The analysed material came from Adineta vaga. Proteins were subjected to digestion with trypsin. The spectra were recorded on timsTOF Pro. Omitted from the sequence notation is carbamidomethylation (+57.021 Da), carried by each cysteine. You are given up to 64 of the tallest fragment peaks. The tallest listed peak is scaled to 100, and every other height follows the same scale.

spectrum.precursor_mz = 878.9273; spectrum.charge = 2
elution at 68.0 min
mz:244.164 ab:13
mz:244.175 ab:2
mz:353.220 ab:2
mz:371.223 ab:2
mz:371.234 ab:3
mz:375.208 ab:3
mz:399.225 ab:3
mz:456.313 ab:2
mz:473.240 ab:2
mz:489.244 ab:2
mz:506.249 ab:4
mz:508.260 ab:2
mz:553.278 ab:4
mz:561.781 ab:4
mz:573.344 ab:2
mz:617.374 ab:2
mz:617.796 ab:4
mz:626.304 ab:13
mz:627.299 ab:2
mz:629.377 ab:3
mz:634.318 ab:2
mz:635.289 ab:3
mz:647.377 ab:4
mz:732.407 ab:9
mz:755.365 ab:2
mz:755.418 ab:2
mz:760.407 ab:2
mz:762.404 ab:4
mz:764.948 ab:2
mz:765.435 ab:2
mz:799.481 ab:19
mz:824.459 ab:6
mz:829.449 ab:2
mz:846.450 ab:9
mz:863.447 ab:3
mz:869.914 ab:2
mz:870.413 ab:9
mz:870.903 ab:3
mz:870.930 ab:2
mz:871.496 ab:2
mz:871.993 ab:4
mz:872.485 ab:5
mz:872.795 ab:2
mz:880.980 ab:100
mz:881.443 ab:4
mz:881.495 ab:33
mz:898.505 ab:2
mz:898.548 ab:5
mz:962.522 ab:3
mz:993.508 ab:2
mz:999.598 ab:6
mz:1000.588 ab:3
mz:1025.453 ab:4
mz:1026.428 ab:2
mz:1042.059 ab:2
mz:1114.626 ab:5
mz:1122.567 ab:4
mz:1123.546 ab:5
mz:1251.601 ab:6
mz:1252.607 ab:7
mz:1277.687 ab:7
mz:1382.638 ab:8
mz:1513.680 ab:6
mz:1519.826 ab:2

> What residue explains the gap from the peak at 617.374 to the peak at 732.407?
The peaks are 115.033 apart, matching aspartate (D) with residue mass 115.027.

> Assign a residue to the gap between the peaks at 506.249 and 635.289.
The match is glutamate (E): gap 129.040, residue mass 129.043.

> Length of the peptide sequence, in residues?
A total of 14 residues.

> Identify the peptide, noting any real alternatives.
RVFITDNFEEMMPK (0.99)

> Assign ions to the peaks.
[(626.304, "b(10)++"), (244.164, "y(2)"), (846.450, "b(7)"), (732.407, "b(6)"), (870.413, "precursor-NH3++"), (1382.638, "b(11)"), (1252.607, "b(10) iso1"), (1251.601, "b(10)"), (1513.680, "b(12)"), (1025.453, "y(8)"), (617.796, "b(10)-NH3++"), (561.781, "b(9)++"), (1122.567, "b(9)"), (553.278, "b(9)-NH3++"), (506.249, "y(4)"), (375.208, "y(3)"), (635.289, "y(5)"), (617.374, "b(5)"), (869.914, "precursor-H2O++"), (993.508, "b(8)")]